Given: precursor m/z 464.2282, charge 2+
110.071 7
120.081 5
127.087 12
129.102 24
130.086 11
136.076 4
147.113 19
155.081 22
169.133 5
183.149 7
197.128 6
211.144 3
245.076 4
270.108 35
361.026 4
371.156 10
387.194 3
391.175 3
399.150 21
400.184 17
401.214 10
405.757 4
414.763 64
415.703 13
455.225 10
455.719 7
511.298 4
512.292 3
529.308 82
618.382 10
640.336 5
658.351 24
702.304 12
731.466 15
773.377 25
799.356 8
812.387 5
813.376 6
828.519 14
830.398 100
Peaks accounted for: 147.113 y(1), 529.308 y(4), 658.351 y(5), 773.377 y(6), 387.194 y(6)^2+, 830.398 y(7), 415.703 y(7)^2+, 155.081 b(2), 270.108 b(3), 399.150 b(4), 391.175 b(7)^2+, 129.102 y(1)-H2O, 130.086 y(1)-NH3, 511.298 y(4)-H2O, 640.336 y(5)-H2O, 812.387 y(7)-H2O, 813.376 y(7)-NH3, 127.087 a(2), 371.156 a(4), 455.225 precursor-H2O^2+, 455.719 precursor-NH3^2+, 245.076 DE internal
Call: PGDEPREK
Confidence: 99%
Next best: -
Mods: none
Molecular formula: C38H62N12O15
Monoisotopic mass: 926.4458 Da
Mass error: -4.2 ppm
Matched intensity: 69%
Species: Homo sapiens
Observed mass: 926.442 Da
Specificity: one end was not made by the enzyme
Order not fixed by the main ion series: P5-E7

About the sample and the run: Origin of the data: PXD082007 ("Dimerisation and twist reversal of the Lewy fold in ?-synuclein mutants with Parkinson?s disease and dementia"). The material is from Homo sapiens. Conditions of this sample: material: brain; extract: sarkosyl-insoluble fraction; clinical group: Parkinson's disease; method: label-free LC-MS/MS, Q Exactive Plus. Enzyme: trypsin. Dissociation method: HCD.